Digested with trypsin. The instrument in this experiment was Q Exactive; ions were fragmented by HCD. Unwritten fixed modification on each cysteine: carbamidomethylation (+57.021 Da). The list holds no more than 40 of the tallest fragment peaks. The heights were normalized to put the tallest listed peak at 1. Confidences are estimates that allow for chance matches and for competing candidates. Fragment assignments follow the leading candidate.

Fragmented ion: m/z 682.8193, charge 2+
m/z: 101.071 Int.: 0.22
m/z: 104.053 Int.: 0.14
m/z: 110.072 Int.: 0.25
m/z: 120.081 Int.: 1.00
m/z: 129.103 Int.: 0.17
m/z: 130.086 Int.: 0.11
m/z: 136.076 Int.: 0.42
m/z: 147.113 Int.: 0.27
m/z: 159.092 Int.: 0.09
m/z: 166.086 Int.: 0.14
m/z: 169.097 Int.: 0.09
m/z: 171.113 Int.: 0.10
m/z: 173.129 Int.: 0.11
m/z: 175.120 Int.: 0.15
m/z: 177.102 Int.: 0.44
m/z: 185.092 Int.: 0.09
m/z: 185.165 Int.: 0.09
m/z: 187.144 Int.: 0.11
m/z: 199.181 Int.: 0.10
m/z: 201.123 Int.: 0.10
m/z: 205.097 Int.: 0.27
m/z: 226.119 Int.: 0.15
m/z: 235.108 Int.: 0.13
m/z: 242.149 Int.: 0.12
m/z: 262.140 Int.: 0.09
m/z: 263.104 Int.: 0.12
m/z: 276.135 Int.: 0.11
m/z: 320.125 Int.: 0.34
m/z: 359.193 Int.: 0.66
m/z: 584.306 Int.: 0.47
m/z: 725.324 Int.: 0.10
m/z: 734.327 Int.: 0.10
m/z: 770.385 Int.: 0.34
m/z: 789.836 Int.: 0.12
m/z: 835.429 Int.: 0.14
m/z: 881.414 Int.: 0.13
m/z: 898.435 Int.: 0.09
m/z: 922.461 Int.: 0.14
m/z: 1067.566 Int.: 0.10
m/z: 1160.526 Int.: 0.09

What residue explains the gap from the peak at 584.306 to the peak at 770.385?
Observed difference: 186.079. Matching residue: tryptophan (W). Residue mass: 186.079.

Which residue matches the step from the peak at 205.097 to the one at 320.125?
Delta = 115.028; match: aspartate (D) (residue mass 115.027).

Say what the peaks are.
{"147.113": "y1", "262.140": "y2", "359.193": "y3", "584.306": "y5", "770.385": "y6", "205.097": "b2", "320.125": "b3", "129.103": "y1-H2O", "130.086": "y1-NH3", "881.414": "y7-NH3", "177.102": "a2", "226.119": "int(PQ)", "235.108": "int(FD-CO)", "263.104": "int(FD)", "276.135": "int(FQ)", "101.071": "immonium Q", "120.081": "immonium F", "159.092": "immonium W"}

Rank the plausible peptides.
  GFDFQWPQPDK: 99%